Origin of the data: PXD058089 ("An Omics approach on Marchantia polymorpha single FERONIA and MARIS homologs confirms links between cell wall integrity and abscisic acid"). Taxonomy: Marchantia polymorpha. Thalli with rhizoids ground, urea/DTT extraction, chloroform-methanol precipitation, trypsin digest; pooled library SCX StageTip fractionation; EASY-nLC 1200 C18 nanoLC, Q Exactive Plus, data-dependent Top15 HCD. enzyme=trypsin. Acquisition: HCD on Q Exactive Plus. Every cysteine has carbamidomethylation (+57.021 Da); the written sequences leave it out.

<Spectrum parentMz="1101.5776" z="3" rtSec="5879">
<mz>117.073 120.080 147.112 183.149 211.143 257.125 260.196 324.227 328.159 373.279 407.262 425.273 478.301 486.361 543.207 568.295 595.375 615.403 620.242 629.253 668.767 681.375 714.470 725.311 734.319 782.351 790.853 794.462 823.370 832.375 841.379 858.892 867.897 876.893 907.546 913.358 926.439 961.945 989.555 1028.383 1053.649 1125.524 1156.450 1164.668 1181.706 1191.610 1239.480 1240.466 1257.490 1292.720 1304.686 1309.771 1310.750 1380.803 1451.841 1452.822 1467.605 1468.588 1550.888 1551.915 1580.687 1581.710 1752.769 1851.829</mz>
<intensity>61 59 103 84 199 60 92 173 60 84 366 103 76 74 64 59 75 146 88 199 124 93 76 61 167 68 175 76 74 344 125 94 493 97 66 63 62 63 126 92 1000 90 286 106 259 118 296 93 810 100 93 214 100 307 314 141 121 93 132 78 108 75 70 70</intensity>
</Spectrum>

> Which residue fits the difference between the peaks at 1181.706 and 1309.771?
Gap of 128.065 observed, consistent with residue mass 128.059 for glutamine (Q).

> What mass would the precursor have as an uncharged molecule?
A neutral mass of 3301.711 Da follows from (m/z − 1.00728) × 3.

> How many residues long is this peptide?
It has 32 residues.

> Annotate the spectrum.
* 147.112 = y1
* 260.196 = y2
* 373.279 = y3
* 486.361 = y4
* 615.403 = y5
* 714.470 = y6
* 1053.649 = y9
* 1181.706 = y10
* 1309.771 = y11
* 1380.803 = y12
* 1451.841 = y13
* 1550.888 = y14
* 913.358 = b9
* 1028.383 = b10
* 543.207 = b11^2+
* 1156.450 = b12
* 1257.490 = b13
* 629.253 = b13^2+
* 1467.605 = b15
* 734.319 = b15^2+
* 1580.687 = b16
* 790.853 = b16^2+
* 841.379 = b17^2+
* 1752.769 = b18
* 876.893 = b18^2+
* 1851.829 = b19
* 926.439 = b19^2+
* 961.945 = b20^2+
* 1125.524 = b23^2+
* 1164.668 = y10-NH3
* 1292.720 = y11-NH3
* 1239.480 = b13-H2O
* 1240.466 = b13-NH3
* 620.242 = b13-H2O^2+
* 668.767 = b14-H2O^2+
* 725.311 = b15-H2O^2+
* 782.351 = b16-NH3^2+
* 832.375 = b17-H2O^2+
* 867.897 = b18-H2O^2+
* 183.149 = int(PL-CO)
* 211.143 = int(PL)
* 257.125 = int(QQ)
* 324.227 = int(PLL)
* 328.159 = int(AQQ)
* 425.273 = int(TPLL)
* 568.295 = int(PEIVE)
* 595.375 = int(PLLTAV)
* 681.375 = int(PEIVEL)

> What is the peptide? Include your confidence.
HADANSSTEDGATPLLTAVAAQQPEIVELLIK (0.99)